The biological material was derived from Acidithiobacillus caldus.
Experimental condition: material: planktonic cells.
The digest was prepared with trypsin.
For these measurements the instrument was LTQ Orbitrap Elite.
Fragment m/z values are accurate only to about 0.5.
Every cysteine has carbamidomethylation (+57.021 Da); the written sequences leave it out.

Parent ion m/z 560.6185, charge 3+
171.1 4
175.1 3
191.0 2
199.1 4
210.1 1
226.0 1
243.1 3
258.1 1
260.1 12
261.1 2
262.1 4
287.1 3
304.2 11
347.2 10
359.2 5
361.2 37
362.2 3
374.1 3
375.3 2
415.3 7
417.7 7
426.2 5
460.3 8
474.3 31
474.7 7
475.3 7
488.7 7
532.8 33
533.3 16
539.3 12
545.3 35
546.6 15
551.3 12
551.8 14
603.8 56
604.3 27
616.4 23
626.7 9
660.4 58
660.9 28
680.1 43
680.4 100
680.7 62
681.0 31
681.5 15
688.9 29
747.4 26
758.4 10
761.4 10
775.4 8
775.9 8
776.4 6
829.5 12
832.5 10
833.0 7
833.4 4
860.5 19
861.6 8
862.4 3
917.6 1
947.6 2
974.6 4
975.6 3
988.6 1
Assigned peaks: 175.1 is y1 | 304.2 is y2 | 361.2 is y3 | 474.3 is y4 | 545.3 is y5 | 616.4 is y6 | 758.4 is y8 | 829.5 is y9 | 415.3 is y9^2+ | 761.4 is y16^2+ | 262.1 is b6^2+ | 426.2 is b9^2+ | 532.8 is b12^2+ | 603.8 is b14^2+ | 660.4 is b15^2+ | 688.9 is b16^2+ | 287.1 is y2-NH3 | 680.1 is b16-H2O^2+ | 362.2 is y3 iso1
Leading candidate: SAHGLGNDVAAAAAIGER (prob. 99%)
PTMs: none
Calculated monoisotopic mass: 1678.8387 Da
Error: -3.0 ppm
Share of listed intensity explained: 43%
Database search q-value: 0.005
Source protein: Large ribosomal subunit protein uL18 (rplR, A0A1E7YQY6)
Residues: 61-78
Measured neutral mass: 1678.834 Da
Order not fixed by the main ion series: S1-A2, H3-G6, N7-V9